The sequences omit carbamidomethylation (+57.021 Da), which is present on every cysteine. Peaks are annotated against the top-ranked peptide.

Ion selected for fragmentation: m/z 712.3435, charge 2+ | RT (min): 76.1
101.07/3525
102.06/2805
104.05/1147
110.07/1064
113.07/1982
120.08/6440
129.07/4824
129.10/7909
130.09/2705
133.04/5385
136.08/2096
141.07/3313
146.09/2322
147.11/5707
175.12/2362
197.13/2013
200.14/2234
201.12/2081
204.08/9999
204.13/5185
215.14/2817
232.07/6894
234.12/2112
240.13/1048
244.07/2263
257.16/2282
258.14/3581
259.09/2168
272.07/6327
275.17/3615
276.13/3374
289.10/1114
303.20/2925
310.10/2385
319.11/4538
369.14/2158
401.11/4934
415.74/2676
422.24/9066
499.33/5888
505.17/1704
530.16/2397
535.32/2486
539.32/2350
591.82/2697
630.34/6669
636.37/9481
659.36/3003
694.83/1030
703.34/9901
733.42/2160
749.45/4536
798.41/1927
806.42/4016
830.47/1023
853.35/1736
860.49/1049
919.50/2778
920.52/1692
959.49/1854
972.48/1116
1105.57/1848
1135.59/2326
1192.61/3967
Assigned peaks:
- Imm-E, 102.06
- Imm-F, 120.08
- y1-H2O+, 129.10
- y1-NH3+, 130.09
- a1+, 133.04
- y1+, 147.11
- a2+, 204.08
- y2+, 204.13
- b2+, 232.07
- y3+, 303.20
- b3+, 319.11
- y5+, 499.33
- b5+, 505.17
- y6+, 659.36
- precursor-H2O++, 703.34
- y7+, 806.42
- y8+, 919.50
- y10+, 1105.57
- y11+, 1192.61
Candidate: CASGEIFCPVVGK, probability 0.90
Formula: C61H98N16O19S2; Calculated monoisotopic mass: 1422.6636 Da; Error: +6.2 ppm; Share of listed intensity explained: 42%; Species: Nematostella vectensis; Neutral mass: 1422.672 Da; Residues whose order the peaks leave open: C1-A2, G4-E5, P9-V10

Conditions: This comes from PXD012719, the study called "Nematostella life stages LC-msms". Taxonomy: Nematostella vectensis. The peptides come from proteins digested with trypsin. The fragmentation method was HCD, and the measurements were made on Q Exactive.